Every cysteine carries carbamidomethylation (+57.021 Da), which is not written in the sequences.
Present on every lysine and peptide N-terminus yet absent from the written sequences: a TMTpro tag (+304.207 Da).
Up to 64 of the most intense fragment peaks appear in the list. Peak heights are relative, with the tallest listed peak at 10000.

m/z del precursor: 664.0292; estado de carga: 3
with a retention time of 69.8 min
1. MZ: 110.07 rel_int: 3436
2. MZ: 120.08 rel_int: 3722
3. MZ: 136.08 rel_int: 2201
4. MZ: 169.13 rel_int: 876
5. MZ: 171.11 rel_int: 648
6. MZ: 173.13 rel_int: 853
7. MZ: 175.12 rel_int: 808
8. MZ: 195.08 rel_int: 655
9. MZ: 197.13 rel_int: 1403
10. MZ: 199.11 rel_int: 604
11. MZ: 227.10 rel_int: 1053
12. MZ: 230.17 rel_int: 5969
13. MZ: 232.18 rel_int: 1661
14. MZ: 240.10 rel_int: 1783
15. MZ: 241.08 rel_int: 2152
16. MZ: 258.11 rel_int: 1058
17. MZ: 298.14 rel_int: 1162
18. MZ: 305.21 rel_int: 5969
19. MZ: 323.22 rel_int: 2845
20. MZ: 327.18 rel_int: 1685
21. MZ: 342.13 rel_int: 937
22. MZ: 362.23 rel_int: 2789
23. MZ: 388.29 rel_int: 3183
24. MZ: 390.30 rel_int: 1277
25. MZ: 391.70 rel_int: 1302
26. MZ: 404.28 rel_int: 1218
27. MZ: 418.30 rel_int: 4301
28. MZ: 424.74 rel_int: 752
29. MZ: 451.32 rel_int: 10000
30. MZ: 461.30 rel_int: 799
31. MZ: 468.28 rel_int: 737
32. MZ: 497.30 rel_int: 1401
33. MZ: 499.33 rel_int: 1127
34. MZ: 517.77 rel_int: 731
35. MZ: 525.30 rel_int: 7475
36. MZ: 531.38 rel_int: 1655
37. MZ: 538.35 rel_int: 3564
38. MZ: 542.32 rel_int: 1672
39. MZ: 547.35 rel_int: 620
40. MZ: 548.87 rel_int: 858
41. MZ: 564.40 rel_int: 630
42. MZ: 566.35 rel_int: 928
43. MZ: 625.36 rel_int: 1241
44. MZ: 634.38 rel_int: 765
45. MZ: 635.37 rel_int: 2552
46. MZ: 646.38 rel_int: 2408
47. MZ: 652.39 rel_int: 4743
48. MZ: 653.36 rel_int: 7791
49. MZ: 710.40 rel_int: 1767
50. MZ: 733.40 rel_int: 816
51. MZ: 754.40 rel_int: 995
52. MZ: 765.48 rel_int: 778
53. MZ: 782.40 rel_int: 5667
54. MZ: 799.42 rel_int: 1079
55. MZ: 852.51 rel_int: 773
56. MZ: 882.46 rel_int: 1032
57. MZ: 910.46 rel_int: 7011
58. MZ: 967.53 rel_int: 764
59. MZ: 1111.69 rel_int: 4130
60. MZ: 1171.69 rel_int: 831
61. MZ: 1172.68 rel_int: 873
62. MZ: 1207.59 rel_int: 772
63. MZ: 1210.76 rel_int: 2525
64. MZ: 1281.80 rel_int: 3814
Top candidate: GYQEQIDSLNSK, probability 99%
Modifications: only the fixed ones; Chemical formula: C74[13C]14H142N18[15N]4O29; Monoisotopic mass: 1989.0664 Da; From protein: Nesprin-1 (Syne1, Q6ZWR6); Residues: 5799-5810; Species: Mus musculus
Annotated peaks: 136.08: immonium Y | 240.10: internal QE-H2O | 258.11: internal QE | 305.21: tag ion | 362.23: b1+ | 451.32: y1+ | 497.30: a2+ | 525.30: b2+ | 538.35: y2+ | 625.36: a3+ | 634.38: y3-H2O+ | 635.37: y3-NH3+ | 652.39: y3+ | 653.36: b3+ | 733.40: y10++ | 754.40: a4+ | 765.48: y4+ | 782.40: b4+ | 852.51: y5+ | 882.46: a5+ | 910.46: b5+ | 967.53: y6+ | 1207.59: b8-H2O+

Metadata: Source organism: Mus musculus. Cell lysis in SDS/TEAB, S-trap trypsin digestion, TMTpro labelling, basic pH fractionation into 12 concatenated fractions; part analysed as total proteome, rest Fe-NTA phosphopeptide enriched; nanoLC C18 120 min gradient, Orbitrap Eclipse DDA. The sample: material: chondrocytes; extract: total protein (unenriched); fraction: 12. Protease: trypsin.